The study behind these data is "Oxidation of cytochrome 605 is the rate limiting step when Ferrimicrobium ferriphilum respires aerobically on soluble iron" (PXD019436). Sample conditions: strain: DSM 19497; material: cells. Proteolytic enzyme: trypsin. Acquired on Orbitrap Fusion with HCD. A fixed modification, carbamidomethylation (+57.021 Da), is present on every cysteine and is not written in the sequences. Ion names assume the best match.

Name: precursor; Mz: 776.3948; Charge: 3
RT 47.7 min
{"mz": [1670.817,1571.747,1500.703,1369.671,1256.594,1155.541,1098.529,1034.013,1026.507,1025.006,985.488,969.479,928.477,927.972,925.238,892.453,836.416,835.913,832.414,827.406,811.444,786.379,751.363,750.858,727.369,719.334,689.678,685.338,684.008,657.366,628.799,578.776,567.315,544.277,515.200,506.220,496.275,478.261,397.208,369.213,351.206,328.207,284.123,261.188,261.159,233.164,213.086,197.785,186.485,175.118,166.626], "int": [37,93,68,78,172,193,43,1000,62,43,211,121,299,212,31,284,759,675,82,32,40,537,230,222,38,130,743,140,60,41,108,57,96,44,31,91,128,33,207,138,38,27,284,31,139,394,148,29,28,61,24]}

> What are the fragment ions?
y19^2+ (1034.013), y15^2+ 13C (836.416), y19^3+ (689.678), y15^2+ (835.913), y14^2+ (786.379), a2 (233.164), y17^2+ 13C (928.477), internal-PDA (284.123), y16^2+ (892.453), y13^2+ 13C (751.363), y13^2+ (750.858), y17^2+ (927.972), y18^2+ (985.488), internal-LPDA (397.208), y10 (1155.541), y11 (1256.594), internal-PD (213.086), y12^2+ (685.338), b2 (261.159), y6 (719.334), internal-PDAIV (496.275), y8 (969.479), y11^2+ (628.799), internal-PDAIVA (567.315), y14 (1571.747), y4 (506.220), y7 (832.414), y12 (1369.671), y13 (1500.703), y1 (175.118), b5 (544.277), y19-H2O^2+ (1025.006), b6 (657.366), y20^3+ (727.369), y15 (1670.817), y15-NH3^2+ (827.406)

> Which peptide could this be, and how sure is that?
FLPDAIVAMLTGEHINVSEDR (99%)